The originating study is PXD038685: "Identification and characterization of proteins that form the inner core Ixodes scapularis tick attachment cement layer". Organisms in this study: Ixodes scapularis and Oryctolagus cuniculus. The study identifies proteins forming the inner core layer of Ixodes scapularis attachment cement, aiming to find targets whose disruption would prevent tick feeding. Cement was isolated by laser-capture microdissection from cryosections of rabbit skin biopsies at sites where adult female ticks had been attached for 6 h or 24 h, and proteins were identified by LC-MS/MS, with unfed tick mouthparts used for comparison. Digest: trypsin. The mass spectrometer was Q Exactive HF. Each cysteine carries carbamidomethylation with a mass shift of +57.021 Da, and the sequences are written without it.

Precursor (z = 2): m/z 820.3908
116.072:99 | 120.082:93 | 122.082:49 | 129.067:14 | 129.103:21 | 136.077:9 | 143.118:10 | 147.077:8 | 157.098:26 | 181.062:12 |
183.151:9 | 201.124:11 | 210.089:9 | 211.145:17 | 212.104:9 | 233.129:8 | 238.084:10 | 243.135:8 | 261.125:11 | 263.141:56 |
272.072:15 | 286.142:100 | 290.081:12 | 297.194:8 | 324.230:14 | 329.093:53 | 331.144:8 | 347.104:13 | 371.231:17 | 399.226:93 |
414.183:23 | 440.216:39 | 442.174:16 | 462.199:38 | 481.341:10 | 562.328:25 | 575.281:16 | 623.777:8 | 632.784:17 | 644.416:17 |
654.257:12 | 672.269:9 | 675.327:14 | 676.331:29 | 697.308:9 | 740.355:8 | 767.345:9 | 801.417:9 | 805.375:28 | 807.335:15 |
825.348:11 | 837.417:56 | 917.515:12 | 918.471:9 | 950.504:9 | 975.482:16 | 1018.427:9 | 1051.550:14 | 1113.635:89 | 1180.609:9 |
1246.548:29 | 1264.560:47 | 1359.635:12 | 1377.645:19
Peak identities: 116.072 (y1 +P) | 263.141 (y2 +F) | 740.355 (y7) | 837.417 (y8 +P) | 950.504 (y9 +L) | 1051.550 (y10 +T) | 1180.609 (y11 +E) | 290.081 (b2 +EC) | 347.104 (b3 +G) | 1264.560 (b12) | 1377.645 (b13 +L) | 272.072 (b2-H2O) | 329.093 (b3-H2O) | 442.174 (b4-H2O) | 672.269 (b6-H2O) | 1246.548 (b12-H2O) | 1359.635 (b13-H2O) | 212.104 (internal-PGG) | 331.144 (internal-CGL) | 462.199 (internal-PGGID(na)) | 575.281 (internal-PGGID(na)L) | 120.082 (F immonium)
Putative IDs:
* ECGLETLPGGIDLFP with a sodium ion in place of a proton (+21.982 Da); the site is not settled (high, 90%)
Neutral mass: 1638.767 Da